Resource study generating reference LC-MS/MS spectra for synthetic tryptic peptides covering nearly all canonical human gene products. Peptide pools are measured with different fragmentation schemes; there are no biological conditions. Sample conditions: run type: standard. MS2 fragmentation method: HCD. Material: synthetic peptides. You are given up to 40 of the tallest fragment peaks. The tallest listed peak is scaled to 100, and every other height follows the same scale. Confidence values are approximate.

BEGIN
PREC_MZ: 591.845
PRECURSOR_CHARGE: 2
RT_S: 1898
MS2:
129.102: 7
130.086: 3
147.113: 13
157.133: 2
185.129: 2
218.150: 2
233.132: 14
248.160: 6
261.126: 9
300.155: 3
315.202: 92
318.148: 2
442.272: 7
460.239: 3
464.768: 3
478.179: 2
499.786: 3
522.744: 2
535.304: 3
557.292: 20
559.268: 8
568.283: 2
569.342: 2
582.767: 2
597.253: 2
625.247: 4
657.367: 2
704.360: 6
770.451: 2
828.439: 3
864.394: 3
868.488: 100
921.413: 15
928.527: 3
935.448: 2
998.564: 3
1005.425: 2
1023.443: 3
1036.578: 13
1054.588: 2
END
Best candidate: LADLLRADPAK (confidence 99%)
PTMs: none
Formula: C52H91N15O16
Calculated monoisotopic mass: 1181.6768 Da
Share of listed intensity explained: 69%
Cleavages seen: 8 of 10
Precursor neutral mass: 1181.675 Da
Order taken from the database: R6-D8
Peak annotations:
y1-H2O	129.102
y1-NH3	130.086
y1	147.113
a2	157.133
b2	185.129
y2	218.150
b3	300.155
y3	315.202
y8(2+)	442.272
y9(2+)	499.786
y10(2+)	535.304
y6	657.367
y7	770.451
b8	868.488
y9	998.564
b10	1036.578